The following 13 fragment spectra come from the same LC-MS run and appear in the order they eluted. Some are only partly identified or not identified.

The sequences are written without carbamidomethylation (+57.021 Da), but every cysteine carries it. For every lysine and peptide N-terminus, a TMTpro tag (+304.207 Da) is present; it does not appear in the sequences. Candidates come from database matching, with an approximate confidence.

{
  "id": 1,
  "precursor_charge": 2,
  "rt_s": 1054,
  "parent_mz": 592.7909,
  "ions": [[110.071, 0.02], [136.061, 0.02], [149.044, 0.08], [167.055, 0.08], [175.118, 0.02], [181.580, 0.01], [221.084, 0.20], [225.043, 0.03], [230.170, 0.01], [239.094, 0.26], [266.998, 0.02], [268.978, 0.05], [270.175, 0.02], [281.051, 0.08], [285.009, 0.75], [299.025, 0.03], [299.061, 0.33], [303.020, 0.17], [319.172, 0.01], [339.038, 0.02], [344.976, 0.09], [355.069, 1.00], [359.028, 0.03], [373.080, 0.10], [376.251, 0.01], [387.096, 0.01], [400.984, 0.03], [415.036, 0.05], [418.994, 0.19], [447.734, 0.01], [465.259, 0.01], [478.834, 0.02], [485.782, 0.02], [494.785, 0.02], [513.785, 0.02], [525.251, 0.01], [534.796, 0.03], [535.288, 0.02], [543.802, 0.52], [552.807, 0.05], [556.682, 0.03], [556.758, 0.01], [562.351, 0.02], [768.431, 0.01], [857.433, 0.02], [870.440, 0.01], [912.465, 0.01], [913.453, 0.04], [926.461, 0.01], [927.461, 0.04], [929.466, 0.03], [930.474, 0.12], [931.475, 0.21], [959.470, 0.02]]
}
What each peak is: 175.118 = y1+, 319.172 = y3+, 376.251 = b1+, 562.351 = b3+, 525.251 = y5-H3PO4+, 768.431 = b5-H3PO4+, 543.802 = precursor-H3PO4++, 110.071 = H immonium
Best candidate: ASVHS(ph)SGR
Reliability: fairly high, 85%
Other candidates: another sequence or form, very low, 15%
Modified residues: phosphorylation on S5
Elemental formula: C39[13C]7H79N14[15N]2O18P
Order taken from the database: S2-V3, H4-S5, S6-G7

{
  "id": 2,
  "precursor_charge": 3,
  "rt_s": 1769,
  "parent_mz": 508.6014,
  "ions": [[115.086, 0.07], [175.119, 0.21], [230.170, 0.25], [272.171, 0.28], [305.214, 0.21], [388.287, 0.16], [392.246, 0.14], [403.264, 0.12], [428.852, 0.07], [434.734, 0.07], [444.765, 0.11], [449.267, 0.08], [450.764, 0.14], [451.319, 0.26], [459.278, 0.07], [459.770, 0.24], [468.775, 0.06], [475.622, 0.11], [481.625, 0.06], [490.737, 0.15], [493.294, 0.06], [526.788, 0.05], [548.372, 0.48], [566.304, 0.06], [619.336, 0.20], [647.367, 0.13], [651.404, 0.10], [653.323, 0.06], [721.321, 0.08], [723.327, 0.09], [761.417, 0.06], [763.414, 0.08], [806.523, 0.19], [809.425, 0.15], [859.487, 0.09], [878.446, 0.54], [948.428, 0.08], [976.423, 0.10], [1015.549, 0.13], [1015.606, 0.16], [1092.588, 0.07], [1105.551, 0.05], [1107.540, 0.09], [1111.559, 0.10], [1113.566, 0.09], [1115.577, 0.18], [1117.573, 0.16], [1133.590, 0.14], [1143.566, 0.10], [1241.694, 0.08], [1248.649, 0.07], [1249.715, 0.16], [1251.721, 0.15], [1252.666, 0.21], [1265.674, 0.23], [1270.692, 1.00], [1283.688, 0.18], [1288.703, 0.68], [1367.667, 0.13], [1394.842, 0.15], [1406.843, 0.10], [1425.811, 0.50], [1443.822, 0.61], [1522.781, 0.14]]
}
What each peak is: 451.319 = y1+, 548.372 = y2+, 392.246 = b1+, 493.294 = b2+, 653.323 = b3+, 809.425 = b4+, 976.423 = b5+, 878.446 = b5-H3PO4+, 948.428 = a5+, 305.214 = cleaved tag
Best candidate: STCRS(ph)PK
Reliability: high, 99%
Other candidates: none in contention
Modified residues: phosphorylation on S5
Elemental formula: C48[13C]14H109N14[15N]4O21PS
Order taken from the database: none

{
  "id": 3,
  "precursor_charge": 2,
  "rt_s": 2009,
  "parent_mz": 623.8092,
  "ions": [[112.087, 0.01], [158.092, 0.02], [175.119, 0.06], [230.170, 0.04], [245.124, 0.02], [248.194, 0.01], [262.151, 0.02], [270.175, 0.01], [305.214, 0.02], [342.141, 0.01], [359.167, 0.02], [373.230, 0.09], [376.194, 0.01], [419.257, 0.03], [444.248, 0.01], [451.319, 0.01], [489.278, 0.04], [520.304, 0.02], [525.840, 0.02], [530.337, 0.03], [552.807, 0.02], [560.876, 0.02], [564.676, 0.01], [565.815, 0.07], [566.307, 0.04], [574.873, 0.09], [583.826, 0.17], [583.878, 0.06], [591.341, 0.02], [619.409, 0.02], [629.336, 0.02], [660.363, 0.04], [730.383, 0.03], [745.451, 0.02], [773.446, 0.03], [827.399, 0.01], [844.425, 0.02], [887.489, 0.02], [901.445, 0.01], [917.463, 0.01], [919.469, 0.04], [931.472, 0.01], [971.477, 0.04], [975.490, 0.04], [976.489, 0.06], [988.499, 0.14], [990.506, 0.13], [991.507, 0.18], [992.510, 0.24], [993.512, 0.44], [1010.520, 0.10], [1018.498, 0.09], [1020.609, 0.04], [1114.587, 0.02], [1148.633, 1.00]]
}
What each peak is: 175.119 = y1+, 262.151 = y2+, 376.194 = y3+, 489.278 = y4+, 419.257 = b1+, 520.304 = b2+, 591.341 = b3+, 158.092 = y1-NH3+, 245.124 = y2-NH3+, 359.167 = y3-NH3+, 629.336 = y6-H3PO4+, 730.383 = y7-H3PO4+, 660.363 = b4-H3PO4+, 773.446 = b5-H3PO4+, 887.489 = b6-H3PO4+, 112.087 = R-NH3 immonium, 305.214 = cleaved tag
Best candidate: NTAS(ph)LNSR
Reliability: fairly high, 90%
Other candidates: none in contention
Modified residues: phosphorylation on S4
Elemental formula: C41[13C]7H85N14[15N]2O20P
Order taken from the database: none

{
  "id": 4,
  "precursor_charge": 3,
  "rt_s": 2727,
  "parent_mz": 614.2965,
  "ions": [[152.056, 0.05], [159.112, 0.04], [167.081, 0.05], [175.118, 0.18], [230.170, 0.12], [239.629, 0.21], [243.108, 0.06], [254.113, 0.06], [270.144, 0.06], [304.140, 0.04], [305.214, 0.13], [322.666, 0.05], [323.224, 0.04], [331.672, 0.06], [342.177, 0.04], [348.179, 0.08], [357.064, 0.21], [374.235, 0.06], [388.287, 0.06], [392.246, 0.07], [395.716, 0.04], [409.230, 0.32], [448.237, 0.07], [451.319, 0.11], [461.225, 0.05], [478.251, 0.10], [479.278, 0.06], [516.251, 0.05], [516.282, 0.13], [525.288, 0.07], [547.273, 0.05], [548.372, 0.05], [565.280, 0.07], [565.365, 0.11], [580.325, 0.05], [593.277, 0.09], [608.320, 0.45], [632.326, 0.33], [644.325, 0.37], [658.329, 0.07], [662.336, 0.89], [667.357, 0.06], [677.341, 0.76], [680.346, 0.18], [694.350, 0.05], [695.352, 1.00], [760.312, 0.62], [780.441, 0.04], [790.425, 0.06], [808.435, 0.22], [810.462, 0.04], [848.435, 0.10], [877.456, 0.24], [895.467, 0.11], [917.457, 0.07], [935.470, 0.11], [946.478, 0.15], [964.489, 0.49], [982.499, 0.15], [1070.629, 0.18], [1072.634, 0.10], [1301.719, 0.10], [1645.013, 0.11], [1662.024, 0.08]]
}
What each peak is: 175.118 = y1+, 409.230 = y3+, 760.312 = y6+, 392.246 = b1+, 479.278 = b2+, 608.320 = b3+, 695.352 = b4+, 808.435 = b5+, 895.467 = b6+, 982.499 = b7+, 478.251 = y4-H3PO4+, 239.629 = y4-H3PO4++, 565.280 = y5-H3PO4+, 662.336 = y6-H3PO4+, 331.672 = y6-H3PO4++, 848.435 = y8-H3PO4+, 935.470 = y9-H3PO4+, 677.341 = b4-H2O+, 790.425 = b5-H2O+, 877.456 = b6-H2O+, 964.489 = b7-H2O+, 580.325 = a3+, 667.357 = a4+, 780.441 = a5+, 305.214 = cleaved tag
Best candidate: SSESLSSVPSS(ph)PHR
Reliability: high, 99%
Other candidates: none in contention
Modified residues: phosphorylation on S11
Elemental formula: C67[13C]7H123N20[15N]2O30P
Order taken from the database: P9-S11, P12-H13

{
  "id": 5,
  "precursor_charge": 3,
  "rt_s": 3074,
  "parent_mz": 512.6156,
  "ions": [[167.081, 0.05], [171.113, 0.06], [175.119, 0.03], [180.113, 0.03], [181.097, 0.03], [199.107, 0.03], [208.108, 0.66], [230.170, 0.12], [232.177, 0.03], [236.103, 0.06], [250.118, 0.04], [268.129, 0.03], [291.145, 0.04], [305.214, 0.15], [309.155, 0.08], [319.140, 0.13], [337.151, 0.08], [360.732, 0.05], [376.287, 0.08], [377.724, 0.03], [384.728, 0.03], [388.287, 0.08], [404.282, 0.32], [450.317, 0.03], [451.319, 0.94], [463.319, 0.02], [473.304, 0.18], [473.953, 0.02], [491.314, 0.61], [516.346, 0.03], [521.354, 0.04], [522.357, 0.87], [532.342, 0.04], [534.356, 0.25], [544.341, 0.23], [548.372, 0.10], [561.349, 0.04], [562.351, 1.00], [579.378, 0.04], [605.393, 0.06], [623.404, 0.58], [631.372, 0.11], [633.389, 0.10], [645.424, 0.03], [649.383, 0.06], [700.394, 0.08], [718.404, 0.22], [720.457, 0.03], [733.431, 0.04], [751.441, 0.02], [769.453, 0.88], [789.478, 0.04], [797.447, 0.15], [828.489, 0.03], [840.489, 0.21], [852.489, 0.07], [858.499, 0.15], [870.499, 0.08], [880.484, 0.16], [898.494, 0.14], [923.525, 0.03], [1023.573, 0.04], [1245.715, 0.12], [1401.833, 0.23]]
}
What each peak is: 451.319 = y1+, 522.357 = y2+, 623.404 = y3+, 720.457 = y4+, 360.732 = y4++, 404.282 = b1+, 491.314 = b2+, 562.351 = b3+, 649.383 = b4+, 605.393 = y3-H2O+, 789.478 = y5-H3PO4+, 473.304 = b2-H2O+, 544.341 = b3-H2O+, 631.372 = b4-H2O+, 718.404 = b5-H3PO4+, 376.287 = a1+, 463.319 = a2+, 534.356 = a3+, 171.113 = int(PT-CO), 181.097 = int(PT-H2O), 199.107 = int(PT), 305.214 = cleaved tag
Best candidate: VSASS(ph)PTAK
Reliability: high, 98%
Other candidates: none in contention
Modified residues: phosphorylation on S5
Elemental formula: C51[13C]14H113N12[15N]4O23P
Order taken from the database: none

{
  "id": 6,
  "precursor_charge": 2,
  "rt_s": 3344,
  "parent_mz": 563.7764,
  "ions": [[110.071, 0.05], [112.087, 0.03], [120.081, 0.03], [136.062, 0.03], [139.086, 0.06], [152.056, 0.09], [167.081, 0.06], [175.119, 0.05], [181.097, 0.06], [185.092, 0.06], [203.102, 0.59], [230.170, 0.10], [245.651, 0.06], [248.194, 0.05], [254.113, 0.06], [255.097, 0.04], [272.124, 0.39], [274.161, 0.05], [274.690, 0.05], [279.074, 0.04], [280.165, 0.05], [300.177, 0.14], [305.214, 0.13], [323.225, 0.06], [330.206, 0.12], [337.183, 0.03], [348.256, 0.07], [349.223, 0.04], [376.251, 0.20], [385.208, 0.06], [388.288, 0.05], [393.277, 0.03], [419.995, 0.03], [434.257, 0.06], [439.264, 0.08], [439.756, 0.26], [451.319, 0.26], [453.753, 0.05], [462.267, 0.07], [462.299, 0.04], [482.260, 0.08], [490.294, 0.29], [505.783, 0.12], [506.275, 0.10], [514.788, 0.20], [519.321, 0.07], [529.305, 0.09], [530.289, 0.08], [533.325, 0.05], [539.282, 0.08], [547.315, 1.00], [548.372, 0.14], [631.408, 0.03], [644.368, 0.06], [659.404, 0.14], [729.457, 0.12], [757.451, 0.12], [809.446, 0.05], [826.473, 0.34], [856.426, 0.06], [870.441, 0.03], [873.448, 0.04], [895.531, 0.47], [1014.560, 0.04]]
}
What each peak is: 203.102 = y2+, 376.251 = b1+, 490.294 = b2+, 547.315 = b3+, 644.368 = b4+, 757.451 = b5+, 185.092 = y2-H2O+, 272.124 = y3-H3PO4+, 385.208 = y4-H3PO4+, 482.260 = y5-H3PO4+, 539.282 = y6-H3PO4+, 529.305 = b3-H2O+, 530.289 = b3-NH3+, 826.473 = b6-H3PO4+, 348.256 = a1+, 462.299 = a2+, 519.321 = a3+, 729.457 = a5+, 514.788 = precursor-H3PO4++, 305.214 = cleaved tag
Best candidate: ANGPLS(ph)PS
Reliability: high, 99%
Other candidates: none in contention
Modified residues: phosphorylation on S6
Elemental formula: C39[13C]7H77N10[15N]2O18P
Order taken from the database: P7-S8

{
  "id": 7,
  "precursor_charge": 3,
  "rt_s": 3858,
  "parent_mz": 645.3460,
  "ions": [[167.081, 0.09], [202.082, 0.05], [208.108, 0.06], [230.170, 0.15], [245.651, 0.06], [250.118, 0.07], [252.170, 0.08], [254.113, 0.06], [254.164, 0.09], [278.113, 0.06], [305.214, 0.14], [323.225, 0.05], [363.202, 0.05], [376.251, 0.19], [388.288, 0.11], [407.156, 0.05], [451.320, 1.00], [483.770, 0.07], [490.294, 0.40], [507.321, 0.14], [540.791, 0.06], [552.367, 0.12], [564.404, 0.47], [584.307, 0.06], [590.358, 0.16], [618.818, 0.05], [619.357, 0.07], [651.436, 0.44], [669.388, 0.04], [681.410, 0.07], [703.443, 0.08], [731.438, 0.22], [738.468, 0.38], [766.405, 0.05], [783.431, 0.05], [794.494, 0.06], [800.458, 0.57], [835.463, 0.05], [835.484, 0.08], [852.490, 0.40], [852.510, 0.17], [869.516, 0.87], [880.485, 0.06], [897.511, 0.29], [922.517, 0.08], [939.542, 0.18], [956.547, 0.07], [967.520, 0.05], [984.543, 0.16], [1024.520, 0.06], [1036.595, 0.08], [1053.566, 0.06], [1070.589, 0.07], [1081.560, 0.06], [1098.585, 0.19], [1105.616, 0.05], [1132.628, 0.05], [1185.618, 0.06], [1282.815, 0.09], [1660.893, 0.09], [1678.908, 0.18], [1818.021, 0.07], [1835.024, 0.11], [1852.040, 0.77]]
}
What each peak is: 451.320 = y1+, 564.404 = y2+, 651.436 = y3+, 738.468 = y4+, 852.510 = y5+, 939.542 = y6+, 1036.595 = y7+, 376.251 = b1+, 490.294 = b2+, 731.438 = b4+, 835.484 = y5-NH3+, 922.517 = y6-NH3+, 1105.616 = y8-H3PO4+, 800.458 = b5-H3PO4+, 897.511 = b6-H3PO4+, 984.543 = b7-H3PO4+, 1098.585 = b8-H3PO4+, 1185.618 = b9-H3PO4+, 590.358 = a3+, 703.443 = a4+, 967.520 = precursor++, 202.082 = int(SN), 305.214 = cleaved tag
Best candidate: ANQIS(ph)PSNSSLK
Reliability: high, 99%
Other candidates: none in contention
Modified residues: phosphorylation on S5
Elemental formula: C67[13C]14H139N18[15N]4O29P
Order taken from the database: Q3-I4

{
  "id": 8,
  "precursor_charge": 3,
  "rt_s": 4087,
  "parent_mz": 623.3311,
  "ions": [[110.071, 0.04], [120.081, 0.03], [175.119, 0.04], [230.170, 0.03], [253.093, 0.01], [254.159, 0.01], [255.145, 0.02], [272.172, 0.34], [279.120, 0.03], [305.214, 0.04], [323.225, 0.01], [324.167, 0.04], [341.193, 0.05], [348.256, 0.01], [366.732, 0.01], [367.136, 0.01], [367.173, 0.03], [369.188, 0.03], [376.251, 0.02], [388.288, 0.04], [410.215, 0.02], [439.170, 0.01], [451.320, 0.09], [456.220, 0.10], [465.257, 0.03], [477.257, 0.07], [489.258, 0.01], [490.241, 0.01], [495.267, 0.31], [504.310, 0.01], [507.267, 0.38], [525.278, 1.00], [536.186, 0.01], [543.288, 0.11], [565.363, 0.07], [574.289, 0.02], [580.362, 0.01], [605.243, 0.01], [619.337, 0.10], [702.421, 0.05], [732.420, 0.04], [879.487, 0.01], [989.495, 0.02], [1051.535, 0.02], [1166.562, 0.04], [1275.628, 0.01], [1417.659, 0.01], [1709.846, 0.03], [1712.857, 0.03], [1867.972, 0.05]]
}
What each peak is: 451.320 = y1+, 565.363 = y2+, 702.421 = y3+, 989.495 = y6+, 376.251 = b1+, 504.310 = b2+, 619.337 = b3+, 732.420 = b4+, 879.487 = b5+, 1051.535 = b7+, 1166.562 = b8+, 1417.659 = b10+, 348.256 = a1+, 1867.972 = precursor+, 110.071 = H immonium, 120.081 = F immonium, 305.214 = cleaved tag
Best candidate: AQDLFGDDHNK
Reliability: high, 99%
Other candidates: none in contention
Modified residues: only the fixed ones
Elemental formula: C69[13C]14H128N18[15N]4O26
Order taken from the database: G6-D7

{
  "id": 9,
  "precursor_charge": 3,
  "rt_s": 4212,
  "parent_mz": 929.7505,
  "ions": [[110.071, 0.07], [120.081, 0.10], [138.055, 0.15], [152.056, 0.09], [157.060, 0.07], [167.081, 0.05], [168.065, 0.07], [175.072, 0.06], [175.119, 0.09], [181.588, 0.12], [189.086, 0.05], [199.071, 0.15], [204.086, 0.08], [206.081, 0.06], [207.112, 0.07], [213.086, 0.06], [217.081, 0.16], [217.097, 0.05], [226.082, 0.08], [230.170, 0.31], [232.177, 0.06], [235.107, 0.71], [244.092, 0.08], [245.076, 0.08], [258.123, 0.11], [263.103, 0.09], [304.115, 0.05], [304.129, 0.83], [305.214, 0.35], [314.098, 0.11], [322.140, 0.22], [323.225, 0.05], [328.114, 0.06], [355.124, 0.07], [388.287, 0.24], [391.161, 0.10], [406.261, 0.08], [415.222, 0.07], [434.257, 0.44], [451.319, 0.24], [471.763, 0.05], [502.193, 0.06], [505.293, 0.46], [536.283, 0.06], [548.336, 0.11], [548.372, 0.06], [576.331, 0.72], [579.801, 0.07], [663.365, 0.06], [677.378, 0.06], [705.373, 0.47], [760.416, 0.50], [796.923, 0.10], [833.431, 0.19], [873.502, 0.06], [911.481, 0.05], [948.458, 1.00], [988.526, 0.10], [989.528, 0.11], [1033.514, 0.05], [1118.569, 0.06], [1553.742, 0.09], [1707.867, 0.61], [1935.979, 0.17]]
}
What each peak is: 434.257 = b1+, 505.293 = b2+, 576.331 = b3+, 705.373 = b4+, 833.431 = b5+, 948.458 = b6+, 796.923 = b9++, 1707.867 = b10+, 1935.979 = b12+, 235.107 = y2-H3PO4+, 322.140 = y3-H3PO4+, 406.261 = a1+, 548.336 = a3+, 677.378 = a4+, 157.060 = int(SS-H2O), 175.072 = int(SS), 189.086 = int(ES-CO), 199.071 = int(ES-H2O), 213.086 = int(DP), 217.081 = int(ES), 244.092 = int(QD), 245.076 = int(DE), 304.115 = int(SES), 328.114 = int(DPD), 663.365 = int(DKD), 760.416 = int(DPDK), 873.502 = int(PDKDI), 988.526 = int(PDKDID), 120.081 = F immonium, 305.214 = cleaved tag, 989.528 = int(PDKDID) 13C
Best candidate: EAAEQDPDKDIDESESSS(ph)F
Reliability: medium, 80%
Other candidates: EAAEQDPDKDIDESESS(ph)SF, very low, 15%
The fragments leave the site open.

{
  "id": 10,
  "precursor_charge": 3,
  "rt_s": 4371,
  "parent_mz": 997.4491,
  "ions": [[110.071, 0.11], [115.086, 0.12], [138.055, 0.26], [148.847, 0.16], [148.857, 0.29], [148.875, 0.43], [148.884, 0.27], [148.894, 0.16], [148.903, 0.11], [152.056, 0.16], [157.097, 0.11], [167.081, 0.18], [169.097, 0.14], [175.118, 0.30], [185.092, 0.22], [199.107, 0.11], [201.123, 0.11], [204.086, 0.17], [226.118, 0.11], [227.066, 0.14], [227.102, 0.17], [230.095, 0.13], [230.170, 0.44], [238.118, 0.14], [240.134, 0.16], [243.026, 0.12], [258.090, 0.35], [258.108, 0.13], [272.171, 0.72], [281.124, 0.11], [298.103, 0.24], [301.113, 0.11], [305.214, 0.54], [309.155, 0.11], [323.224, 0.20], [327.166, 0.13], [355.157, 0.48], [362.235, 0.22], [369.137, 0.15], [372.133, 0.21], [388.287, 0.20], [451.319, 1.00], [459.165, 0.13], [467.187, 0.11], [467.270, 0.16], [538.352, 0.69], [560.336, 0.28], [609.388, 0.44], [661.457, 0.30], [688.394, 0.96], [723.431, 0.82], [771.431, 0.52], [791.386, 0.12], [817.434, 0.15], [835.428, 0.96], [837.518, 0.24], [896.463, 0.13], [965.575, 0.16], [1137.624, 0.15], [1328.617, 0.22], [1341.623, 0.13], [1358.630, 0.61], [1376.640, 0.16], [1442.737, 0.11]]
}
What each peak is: 175.118 = y1+, 272.171 = y2+, 362.235 = b1+, 560.336 = b3+, 688.394 = b4+, 835.428 = b5+, 1358.630 = y12-H3PO4+, 771.431 = b5-CH4SO+, 309.155 = int(PTQ-H2O), 327.166 = int(PTQ), 372.133 = int(PCN), 459.165 = int(PCNS), 305.214 = cleaved tag
Best candidate: GPTQM(ox)PCNSLQPEQVDSFQSS(ph)PR
Reliability: low, 50%
Other candidates: GPTQM(ox)PCNSLQPEQVDS(ph)FQSSPR, very low, 20%; GPTQM(ox)PCNSLQPEQVDSFQS(ph)SPR, very low, 10%; GPTQM(ox)PCNS(ph)LQPEQVDSFQSSPR, very low, 5%
The fragments leave the site open.

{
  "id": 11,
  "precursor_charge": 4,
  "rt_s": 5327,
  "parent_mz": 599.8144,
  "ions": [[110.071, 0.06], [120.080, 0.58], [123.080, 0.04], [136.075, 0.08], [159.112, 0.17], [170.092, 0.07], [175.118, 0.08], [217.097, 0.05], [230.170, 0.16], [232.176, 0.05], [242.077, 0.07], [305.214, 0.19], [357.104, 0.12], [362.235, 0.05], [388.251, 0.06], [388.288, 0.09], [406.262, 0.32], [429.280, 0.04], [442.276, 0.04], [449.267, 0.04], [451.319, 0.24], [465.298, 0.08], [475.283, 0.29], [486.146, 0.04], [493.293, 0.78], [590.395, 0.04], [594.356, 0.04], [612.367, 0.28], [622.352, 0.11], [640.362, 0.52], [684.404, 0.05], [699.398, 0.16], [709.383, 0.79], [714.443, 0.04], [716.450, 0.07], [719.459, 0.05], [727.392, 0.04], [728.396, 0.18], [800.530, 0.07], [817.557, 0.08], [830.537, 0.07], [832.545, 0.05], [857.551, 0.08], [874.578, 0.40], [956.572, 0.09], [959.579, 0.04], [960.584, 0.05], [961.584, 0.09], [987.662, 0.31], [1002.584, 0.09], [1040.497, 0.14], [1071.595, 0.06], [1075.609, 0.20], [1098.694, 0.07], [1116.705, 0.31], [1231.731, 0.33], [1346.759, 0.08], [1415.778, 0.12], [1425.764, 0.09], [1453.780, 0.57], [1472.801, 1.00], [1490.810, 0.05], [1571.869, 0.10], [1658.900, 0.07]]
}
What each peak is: 451.319 = y1+, 817.557 = y4+, 874.578 = y5+, 987.662 = y6+, 1116.705 = y7+, 1231.731 = y8+, 1346.759 = y9+, 406.262 = b1+, 493.293 = b2+, 640.362 = b3+, 727.392 = b4+, 590.395 = y2-NH3+, 800.530 = y4-NH3+, 857.551 = y5-NH3+, 429.280 = y5-NH3++, 1098.694 = y7-H2O+, 1415.778 = y10-H3PO4+, 1472.801 = y11-H3PO4+, 1571.869 = y12-H3PO4+, 1658.900 = y13-H3PO4+, 475.283 = b2-H2O+, 622.352 = b3-H2O+, 709.383 = b4-H2O+, 465.298 = a2+, 612.367 = a3+, 699.398 = a4+, 120.080 = F immonium, 305.214 = cleaved tag
Best candidate: TSFSVGS(ph)DDELGPIRK
Reliability: fairly high, 95%
Other candidates: none in contention
Modified residues: phosphorylation on S7
Elemental formula: C89[13C]14H169N22[15N]4O36P
Order taken from the database: V5-S7, P13-R15

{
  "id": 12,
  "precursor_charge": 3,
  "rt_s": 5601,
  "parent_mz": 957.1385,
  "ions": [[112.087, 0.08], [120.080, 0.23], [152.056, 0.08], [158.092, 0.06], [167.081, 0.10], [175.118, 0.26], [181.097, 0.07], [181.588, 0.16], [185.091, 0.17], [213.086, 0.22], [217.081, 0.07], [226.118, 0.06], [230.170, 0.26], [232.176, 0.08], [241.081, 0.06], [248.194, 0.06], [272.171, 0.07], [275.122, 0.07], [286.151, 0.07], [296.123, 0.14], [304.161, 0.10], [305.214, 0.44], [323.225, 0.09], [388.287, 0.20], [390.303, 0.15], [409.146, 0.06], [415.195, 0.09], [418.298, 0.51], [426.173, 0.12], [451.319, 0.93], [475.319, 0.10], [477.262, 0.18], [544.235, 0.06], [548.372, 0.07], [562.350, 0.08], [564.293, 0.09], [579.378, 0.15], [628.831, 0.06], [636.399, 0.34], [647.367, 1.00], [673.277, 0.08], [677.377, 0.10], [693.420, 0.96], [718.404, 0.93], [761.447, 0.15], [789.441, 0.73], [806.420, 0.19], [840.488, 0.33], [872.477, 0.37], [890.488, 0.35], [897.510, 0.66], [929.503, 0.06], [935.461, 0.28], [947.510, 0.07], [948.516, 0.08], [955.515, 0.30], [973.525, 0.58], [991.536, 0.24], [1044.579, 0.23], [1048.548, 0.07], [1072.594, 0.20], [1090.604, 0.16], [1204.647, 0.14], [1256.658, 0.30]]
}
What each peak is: 451.319 = y1+, 579.378 = y2+, 636.399 = y3+, 693.420 = y4+, 840.488 = y5+, 897.510 = y6+, 1044.579 = y7+, 1256.658 = y9+, 628.831 = y9++, 418.298 = b1+, 475.319 = b2+, 647.367 = b4+, 718.404 = b5+, 789.441 = b6+, 890.488 = b7+, 991.536 = b8+, 1090.604 = b9+, 1204.647 = b10+, 562.350 = y2-NH3+, 872.477 = b7-H2O+, 973.525 = b8-H2O+, 1072.594 = b9-H2O+, 390.303 = a1+, 761.447 = a6+, 185.091 = int(PD-CO), 213.086 = int(PD), 120.080 = F immonium, 305.214 = cleaved tag
Best candidate: IGGDAATTVNNNT(ph)PDFGFGGQK
Reliability: high, 99%
Other candidates: none in contention
Modified residues: phosphorylation on T13
Elemental formula: C109[13C]14H192N29[15N]4O43P
Order taken from the database: G3-D4, N11-T13, P14-D15

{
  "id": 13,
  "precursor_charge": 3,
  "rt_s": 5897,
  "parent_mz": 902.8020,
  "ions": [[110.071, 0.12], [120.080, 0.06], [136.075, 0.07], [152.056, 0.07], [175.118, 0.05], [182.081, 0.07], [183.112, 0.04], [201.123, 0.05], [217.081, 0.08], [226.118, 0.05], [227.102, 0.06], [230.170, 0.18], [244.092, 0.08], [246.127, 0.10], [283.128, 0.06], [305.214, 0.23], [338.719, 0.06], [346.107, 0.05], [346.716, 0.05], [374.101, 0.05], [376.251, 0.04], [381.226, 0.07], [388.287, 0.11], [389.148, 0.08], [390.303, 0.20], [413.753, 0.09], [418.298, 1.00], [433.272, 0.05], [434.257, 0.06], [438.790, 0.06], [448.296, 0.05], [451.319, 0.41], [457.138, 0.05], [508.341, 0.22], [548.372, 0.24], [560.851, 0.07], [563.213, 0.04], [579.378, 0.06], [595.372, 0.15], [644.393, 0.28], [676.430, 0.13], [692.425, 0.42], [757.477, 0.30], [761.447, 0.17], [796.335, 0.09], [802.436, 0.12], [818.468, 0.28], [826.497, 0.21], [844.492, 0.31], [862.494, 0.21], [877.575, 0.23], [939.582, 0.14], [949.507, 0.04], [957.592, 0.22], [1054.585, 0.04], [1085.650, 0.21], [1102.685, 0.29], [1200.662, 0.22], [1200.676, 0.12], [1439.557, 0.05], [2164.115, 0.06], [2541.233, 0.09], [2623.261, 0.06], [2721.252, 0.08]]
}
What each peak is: 451.319 = y1+, 508.341 = y2+, 595.372 = y3+, 692.425 = y4+, 346.716 = y4++, 418.298 = b1+, 644.393 = b3+, 757.477 = b4+, 957.592 = b6+, 1085.650 = b7+, 1200.676 = b8+, 761.447 = y5-H3PO4+, 381.226 = y5-H3PO4++, 862.494 = y6-H3PO4+, 826.497 = b5-H2O+, 939.582 = b6-H2O+, 390.303 = a1+, 183.112 = int(IS-H2O), 201.123 = int(IS), 227.102 = int(PE), 244.092 = int(QD), 305.214 = cleaved tag
Best candidate: IPEISIQDM(ox)TAQVTS(ph)PSGK
Reliability: high, 99%
Other candidates: none in contention
Modified residues: oxidation on M9 and phosphorylation on S15
Elemental formula: C101[13C]14H195N24[15N]4O41PS
Order taken from the database: P2-E3, S5-I6, M9-S15

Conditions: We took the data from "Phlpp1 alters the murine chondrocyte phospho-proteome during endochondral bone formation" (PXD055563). Species: Mus musculus. The sample: material: chondrocytes; extract: phosphopeptide enriched (Fe-NTA); fraction: 12. Proteolysis: trypsin. The instrument in this experiment was Orbitrap Fusion Lumos.